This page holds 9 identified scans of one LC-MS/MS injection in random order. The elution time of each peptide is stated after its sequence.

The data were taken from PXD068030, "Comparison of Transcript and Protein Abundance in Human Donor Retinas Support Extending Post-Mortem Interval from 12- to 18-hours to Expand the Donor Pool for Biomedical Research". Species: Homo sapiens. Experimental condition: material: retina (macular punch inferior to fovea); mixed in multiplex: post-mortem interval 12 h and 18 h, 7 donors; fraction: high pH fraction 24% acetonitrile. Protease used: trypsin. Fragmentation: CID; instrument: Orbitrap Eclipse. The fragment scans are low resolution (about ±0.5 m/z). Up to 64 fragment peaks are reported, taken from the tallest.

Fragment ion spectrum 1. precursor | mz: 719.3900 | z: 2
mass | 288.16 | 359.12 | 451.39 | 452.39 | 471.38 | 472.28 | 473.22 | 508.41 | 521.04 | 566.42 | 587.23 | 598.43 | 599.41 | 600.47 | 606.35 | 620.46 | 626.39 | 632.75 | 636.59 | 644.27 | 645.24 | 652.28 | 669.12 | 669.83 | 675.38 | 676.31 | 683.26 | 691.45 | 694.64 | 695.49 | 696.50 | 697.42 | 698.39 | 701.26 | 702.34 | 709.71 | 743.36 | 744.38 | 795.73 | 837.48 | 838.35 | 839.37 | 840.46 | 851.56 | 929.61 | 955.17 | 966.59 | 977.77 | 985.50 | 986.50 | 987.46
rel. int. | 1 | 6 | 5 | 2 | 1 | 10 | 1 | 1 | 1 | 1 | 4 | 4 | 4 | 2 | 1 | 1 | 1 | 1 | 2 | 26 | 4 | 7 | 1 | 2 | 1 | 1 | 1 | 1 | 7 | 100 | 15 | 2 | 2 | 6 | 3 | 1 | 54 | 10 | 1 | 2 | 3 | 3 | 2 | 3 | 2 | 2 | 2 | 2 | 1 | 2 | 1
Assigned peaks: 451.39 -> y1, 598.43 -> y2, 695.49 -> y3, 851.56 -> y5, 966.59 -> y6, 359.12 -> b3, 472.28 -> b4, 587.23 -> b5, 644.27 -> b6, 743.36 -> b7, 473.22 -> b4 M+1, 645.24 -> b6 M+1, 696.50 -> y3 M+1, 744.38 -> b7 M+1
Potential peptides:
- (ac)-MNALDGVPFK(tmtpro) [99%]
RT (min): 86.0

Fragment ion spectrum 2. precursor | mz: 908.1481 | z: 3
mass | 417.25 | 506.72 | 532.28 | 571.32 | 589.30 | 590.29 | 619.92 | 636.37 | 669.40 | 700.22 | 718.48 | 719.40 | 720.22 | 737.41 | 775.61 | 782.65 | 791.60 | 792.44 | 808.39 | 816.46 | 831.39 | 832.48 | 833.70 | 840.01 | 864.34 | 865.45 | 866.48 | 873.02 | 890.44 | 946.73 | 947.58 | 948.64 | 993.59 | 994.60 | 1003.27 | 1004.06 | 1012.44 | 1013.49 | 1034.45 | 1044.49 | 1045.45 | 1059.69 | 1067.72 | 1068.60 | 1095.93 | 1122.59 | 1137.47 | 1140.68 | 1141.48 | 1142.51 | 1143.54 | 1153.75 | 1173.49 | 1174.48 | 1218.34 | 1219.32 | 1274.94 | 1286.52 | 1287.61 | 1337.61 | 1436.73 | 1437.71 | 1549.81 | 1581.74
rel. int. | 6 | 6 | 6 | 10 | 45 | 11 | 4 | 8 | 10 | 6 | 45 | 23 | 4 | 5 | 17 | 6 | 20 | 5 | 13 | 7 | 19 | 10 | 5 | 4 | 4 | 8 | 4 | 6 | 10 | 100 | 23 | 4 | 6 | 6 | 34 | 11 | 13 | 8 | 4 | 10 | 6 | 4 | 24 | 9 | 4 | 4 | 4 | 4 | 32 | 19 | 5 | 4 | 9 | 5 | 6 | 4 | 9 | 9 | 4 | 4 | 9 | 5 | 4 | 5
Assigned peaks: 417.25 -> y3, 532.28 -> y4, 589.30 -> y5, 718.48 -> y6, 831.39 -> y7, 1044.49 -> y9, 1173.49 -> y10, 1286.52 -> y11, 1581.74 -> y14, 791.60 -> y14++, 993.59 -> y18++, 636.37 -> b3, 737.41 -> b4, 808.39 -> b5, 865.45 -> b6, 1012.44 -> b7, 1141.48 -> b8, 1337.61 -> b10, 669.40 -> b10++, 1436.73 -> b11, 1549.81 -> b12, 775.61 -> b12++, 840.01 -> b13++, 946.73 -> b15++, 1003.27 -> b16++, 1067.72 -> b17++, 1095.93 -> b18++, 1153.75 -> b19++, 1274.94 -> b21++, 700.22 -> y6-H2O, 571.32 -> y5-H2O or b8++, 590.29 -> y5 M+1, 832.48 -> y7 M+1, 866.48 -> b6 M+1, 1013.49 -> b7 M+1, 1045.45 -> y9 M+1, 1142.51 -> b8 M+1, 1174.48 -> y10 M+1, 1287.61 -> y11 M+1, 1437.71 -> b11 M+1
Potential peptides:
- (tmtpro)-SMITAGFEPVVIENVLEGDELR [99%]
RT (min): 107.5

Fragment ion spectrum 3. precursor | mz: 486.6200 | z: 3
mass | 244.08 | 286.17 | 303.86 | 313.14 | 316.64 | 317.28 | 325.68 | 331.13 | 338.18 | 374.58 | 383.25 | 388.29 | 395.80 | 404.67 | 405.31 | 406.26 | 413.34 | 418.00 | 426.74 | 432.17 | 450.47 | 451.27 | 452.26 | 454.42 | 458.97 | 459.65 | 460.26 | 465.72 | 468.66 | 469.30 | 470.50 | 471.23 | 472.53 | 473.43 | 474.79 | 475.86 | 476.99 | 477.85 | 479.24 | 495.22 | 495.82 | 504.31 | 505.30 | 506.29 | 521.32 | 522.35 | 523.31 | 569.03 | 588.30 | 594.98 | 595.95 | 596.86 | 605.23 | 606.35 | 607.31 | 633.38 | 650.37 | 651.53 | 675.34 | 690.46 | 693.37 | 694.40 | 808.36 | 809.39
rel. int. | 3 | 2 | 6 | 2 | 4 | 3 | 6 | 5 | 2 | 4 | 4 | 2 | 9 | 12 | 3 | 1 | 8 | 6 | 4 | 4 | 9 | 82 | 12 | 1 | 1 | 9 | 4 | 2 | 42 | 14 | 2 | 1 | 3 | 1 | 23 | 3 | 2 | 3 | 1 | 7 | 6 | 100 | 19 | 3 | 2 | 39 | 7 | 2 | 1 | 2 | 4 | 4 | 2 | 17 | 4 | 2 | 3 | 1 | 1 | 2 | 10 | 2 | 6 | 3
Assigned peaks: 451.27 -> y1, 522.35 -> y2, 650.37 -> y3, 383.25 -> y4++, 426.74 -> y5++, 606.35 -> b3, 693.37 -> b4, 808.36 -> b5, 404.67 -> b5++, 468.66 -> b6++, 633.38 -> y3-NH3, 395.80 -> b5-H2O++, 459.65 -> b6-H2O++, 504.31 -> b7++ or y2-H2O, 452.26 -> y1 M+1, 523.31 -> y2 M+1, 607.31 -> b3 M+1, 651.53 -> y3 M+1, 694.40 -> b4 M+1, 809.39 -> b5 M+1
Potential peptides:
- (tmtpro)-TVTSDQAK(tmtpro) [99%]
RT (min): 27.6

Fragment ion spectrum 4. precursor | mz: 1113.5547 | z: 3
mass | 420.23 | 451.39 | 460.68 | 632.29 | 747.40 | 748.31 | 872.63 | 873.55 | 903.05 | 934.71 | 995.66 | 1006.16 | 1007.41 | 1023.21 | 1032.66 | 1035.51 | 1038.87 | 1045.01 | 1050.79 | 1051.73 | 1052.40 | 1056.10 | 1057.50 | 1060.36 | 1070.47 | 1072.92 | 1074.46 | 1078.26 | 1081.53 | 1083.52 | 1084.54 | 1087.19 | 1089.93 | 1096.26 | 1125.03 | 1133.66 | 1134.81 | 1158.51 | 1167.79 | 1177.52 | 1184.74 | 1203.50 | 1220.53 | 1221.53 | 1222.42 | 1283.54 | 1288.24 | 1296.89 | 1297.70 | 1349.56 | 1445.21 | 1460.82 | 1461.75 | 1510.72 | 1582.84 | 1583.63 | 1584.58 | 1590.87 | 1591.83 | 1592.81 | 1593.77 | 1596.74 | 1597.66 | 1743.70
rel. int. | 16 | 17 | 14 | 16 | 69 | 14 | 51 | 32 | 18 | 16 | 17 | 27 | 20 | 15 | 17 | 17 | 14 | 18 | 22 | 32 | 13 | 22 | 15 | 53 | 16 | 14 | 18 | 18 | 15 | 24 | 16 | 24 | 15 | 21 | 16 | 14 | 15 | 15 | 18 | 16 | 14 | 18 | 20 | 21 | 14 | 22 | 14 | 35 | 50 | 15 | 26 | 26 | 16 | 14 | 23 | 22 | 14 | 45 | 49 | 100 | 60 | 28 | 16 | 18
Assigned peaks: 451.39 -> y1, 460.68 -> y5++, 1035.51 -> y6, 1596.74 -> y11, 1743.70 -> y12, 872.63 -> y12++, 995.66 -> y14++, 1060.36 -> y15++, 1296.89 -> y19++, 420.23 -> b1, 632.29 -> b3, 747.40 -> b4, 1220.53 -> b8, 1349.56 -> b9, 1096.26 -> b16++, 748.31 -> b4 M+1, 1597.66 -> y11 M+1
Potential peptides:
- (tmtpro)-DVLDC(cam)VVDEMDFSTMELDEALRK(tmtpro) [99%]
RT (min): 116.3

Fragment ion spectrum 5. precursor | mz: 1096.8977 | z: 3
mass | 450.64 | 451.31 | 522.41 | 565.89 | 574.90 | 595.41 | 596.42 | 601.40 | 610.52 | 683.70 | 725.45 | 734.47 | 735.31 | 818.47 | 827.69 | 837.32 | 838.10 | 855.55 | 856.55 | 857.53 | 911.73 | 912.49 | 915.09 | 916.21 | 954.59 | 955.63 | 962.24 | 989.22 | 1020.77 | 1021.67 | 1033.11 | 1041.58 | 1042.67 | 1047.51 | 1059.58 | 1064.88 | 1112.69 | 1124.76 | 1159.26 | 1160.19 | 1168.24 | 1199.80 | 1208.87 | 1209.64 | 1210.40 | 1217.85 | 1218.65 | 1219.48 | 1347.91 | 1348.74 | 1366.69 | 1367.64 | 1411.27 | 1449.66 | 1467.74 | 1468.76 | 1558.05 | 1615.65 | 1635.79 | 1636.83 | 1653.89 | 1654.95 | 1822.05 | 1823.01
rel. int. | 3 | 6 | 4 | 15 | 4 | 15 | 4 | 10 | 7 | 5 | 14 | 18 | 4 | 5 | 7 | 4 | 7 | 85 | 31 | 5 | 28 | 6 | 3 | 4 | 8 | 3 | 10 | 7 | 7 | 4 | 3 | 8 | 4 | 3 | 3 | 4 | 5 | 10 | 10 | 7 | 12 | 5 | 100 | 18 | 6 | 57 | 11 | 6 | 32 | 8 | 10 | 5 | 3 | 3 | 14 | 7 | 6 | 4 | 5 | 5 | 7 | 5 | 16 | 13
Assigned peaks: 595.41 -> y5, 855.55 -> y7, 954.59 -> y8, 1041.58 -> y9, 1112.69 -> y10, 1653.89 -> y15, 827.69 -> y15++, 1822.05 -> y17, 911.73 -> y17++, 962.24 -> y18++, 1047.51 -> b6, 574.90 -> b7++, 610.52 -> b8++, 1366.69 -> b9, 1467.74 -> b10, 734.47 -> b10++, 1635.79 -> b12, 989.22 -> b15++, 1124.76 -> b18++, 1168.24 -> b19++, 1217.85 -> b20++, 1347.91 -> b22++, 1558.05 -> b26++, 565.89 -> b7-H2O++, 601.40 -> b8-H2O++, 1449.66 -> b10-H2O, 725.45 -> b10-H2O++, 1159.26 -> b19-H2O++, 1208.87 -> b20-H2O++, 596.42 -> y5 M+1, 856.55 -> y7 M+1, 955.63 -> y8 M+1, 1042.67 -> y9 M+1, 1367.64 -> b9 M+1, 1468.76 -> b10 M+1, 1636.83 -> b12 M+1, 1654.95 -> y15 M+1, 1823.01 -> y17 M+1
Potential peptides:
- (tmtpro)-HEEEAFTAFTPAPEDSLASVPYPPLLR [99%]
RT (min): 92.0

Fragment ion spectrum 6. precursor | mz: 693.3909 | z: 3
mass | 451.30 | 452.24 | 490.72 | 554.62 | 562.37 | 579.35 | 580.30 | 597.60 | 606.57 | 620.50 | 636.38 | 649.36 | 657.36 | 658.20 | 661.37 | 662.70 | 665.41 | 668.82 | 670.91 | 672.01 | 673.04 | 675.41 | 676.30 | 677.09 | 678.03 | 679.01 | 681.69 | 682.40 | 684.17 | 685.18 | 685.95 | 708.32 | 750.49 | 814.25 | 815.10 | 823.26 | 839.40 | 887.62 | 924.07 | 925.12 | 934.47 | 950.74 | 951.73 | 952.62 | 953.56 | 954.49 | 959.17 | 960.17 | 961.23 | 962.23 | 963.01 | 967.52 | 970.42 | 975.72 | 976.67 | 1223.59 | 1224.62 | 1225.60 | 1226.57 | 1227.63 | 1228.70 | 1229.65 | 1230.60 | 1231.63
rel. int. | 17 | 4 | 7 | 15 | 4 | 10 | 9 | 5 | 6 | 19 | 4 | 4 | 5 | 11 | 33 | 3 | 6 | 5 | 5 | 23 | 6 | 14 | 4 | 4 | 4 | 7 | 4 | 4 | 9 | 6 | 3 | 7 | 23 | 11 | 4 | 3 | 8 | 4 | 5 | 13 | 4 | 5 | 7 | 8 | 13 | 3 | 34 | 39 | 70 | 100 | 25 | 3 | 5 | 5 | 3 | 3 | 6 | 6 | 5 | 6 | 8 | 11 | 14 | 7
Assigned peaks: 451.30 -> y1, 579.35 -> y2, 708.32 -> y3, 839.40 -> y4, 970.42 -> y5, 1227.63 -> y7, 554.62 -> b4++, 620.50 -> b5++, 750.49 -> b7++, 814.25 -> b8++, 562.37 -> y2-NH3, 952.62 -> a3, 452.24 -> y1 M+1
Potential peptides:
- (tmtpro)-K(tmtpro)NEQMMEQK(tmtpro) [99%]
RT (min): 34.3

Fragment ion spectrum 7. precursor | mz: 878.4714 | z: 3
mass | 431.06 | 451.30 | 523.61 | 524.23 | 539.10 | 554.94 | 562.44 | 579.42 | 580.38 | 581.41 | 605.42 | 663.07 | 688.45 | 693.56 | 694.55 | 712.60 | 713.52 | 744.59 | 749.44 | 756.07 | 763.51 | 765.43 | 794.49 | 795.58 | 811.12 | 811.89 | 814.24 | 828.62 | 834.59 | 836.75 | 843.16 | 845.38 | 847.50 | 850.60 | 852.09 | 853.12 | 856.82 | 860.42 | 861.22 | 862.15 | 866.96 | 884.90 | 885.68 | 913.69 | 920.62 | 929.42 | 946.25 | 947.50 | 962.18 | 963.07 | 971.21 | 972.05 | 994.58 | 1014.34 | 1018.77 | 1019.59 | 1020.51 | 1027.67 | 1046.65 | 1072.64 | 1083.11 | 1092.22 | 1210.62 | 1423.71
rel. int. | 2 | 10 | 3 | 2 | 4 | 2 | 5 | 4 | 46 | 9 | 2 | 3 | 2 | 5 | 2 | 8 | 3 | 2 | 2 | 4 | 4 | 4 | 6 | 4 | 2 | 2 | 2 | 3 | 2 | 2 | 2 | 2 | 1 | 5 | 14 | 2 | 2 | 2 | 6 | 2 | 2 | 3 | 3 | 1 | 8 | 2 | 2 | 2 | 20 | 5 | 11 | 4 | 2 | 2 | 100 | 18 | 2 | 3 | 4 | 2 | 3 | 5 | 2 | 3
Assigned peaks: 451.30 -> y1, 580.38 -> y2, 693.56 -> y3, 1210.62 -> y8, 688.45 -> b4, 947.50 -> b6, 1046.65 -> b7, 663.07 -> b9++, 1423.71 -> b10, 756.07 -> b11++, 920.62 -> b14++, 971.21 -> b15++, 1027.67 -> b16++, 1092.22 -> b17++, 962.18 -> b15-H2O++, 1018.77 -> b16-H2O++, 1083.11 -> b17-H2O++, 581.41 -> y2 M+1, 694.55 -> y3 M+1
Potential peptides:
- (tmtpro)-ANVVC(cam)VVYDVSEEATIEK(tmtpro) [99%]
RT (min): 92.2

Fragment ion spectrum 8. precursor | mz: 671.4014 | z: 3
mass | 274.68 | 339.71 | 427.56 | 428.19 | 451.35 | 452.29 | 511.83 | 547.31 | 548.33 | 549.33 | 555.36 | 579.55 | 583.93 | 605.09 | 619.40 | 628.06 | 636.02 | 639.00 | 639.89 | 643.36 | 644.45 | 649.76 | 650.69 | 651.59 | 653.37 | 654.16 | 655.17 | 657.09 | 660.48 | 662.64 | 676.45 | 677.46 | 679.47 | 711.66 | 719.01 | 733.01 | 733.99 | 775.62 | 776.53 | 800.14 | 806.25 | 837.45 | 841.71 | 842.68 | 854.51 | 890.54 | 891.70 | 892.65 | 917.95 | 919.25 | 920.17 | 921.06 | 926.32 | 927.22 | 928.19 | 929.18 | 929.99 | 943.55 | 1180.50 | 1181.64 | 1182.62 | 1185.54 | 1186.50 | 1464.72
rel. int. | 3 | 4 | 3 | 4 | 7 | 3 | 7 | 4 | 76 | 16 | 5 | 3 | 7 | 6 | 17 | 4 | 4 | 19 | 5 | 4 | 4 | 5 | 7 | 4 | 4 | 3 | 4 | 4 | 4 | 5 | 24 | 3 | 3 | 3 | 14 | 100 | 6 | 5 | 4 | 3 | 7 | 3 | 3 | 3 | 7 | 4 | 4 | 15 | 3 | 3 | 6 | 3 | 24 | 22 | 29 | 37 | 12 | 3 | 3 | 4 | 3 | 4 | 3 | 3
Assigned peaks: 451.35 -> y1, 548.33 -> y2, 775.62 -> y4, 854.51 -> b5, 511.83 -> b7++, 555.36 -> b8++, 583.93 -> b9++, 619.40 -> b10++, 676.45 -> b11++, 1464.72 -> b12, 733.01 -> b12++, 719.01 -> y12-H2O++, 837.45 -> b5-NH3, 549.33 -> y2 M+1
Potential peptides:
- (tmtpro)-RPAPQPASGANIPK(tmtpro) [99%]
RT (min): 32.0

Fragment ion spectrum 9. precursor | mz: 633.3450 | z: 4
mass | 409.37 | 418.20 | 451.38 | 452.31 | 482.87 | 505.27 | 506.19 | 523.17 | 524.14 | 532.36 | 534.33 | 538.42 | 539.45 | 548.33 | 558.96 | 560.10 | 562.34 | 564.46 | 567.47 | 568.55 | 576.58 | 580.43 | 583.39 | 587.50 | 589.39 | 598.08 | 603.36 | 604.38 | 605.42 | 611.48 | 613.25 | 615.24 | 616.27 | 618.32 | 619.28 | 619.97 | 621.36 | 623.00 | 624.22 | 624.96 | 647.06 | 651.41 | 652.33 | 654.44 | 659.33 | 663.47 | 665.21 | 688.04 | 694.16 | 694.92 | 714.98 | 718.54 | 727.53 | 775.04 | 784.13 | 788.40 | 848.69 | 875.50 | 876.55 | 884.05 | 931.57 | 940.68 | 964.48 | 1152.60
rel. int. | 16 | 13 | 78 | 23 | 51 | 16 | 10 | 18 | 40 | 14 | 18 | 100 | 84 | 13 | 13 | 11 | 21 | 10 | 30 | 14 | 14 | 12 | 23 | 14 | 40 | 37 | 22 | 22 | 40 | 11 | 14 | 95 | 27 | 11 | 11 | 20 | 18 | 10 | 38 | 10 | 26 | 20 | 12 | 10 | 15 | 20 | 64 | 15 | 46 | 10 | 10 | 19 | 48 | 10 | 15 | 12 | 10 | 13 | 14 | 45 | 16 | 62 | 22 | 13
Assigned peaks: 451.38 -> y1, 538.42 -> y2, 651.41 -> y3, 619.97 -> y8++, 663.47 -> y9++, 727.53 -> y10++, 784.13 -> y11++, 848.69 -> y12++, 564.46 -> b2, 964.48 -> b6, 603.36 -> b8++, 647.06 -> b9++, 940.68 -> b14++, 876.55 -> y5-NH3, 659.33 -> b3-H2O, 884.05 -> y13++ or b13++, 452.31 -> y1 M+1
Potential peptides:
- (tmtpro)-MQLSAELQSDTEEILSK(tmtpro) [99%]
RT (min): 92.2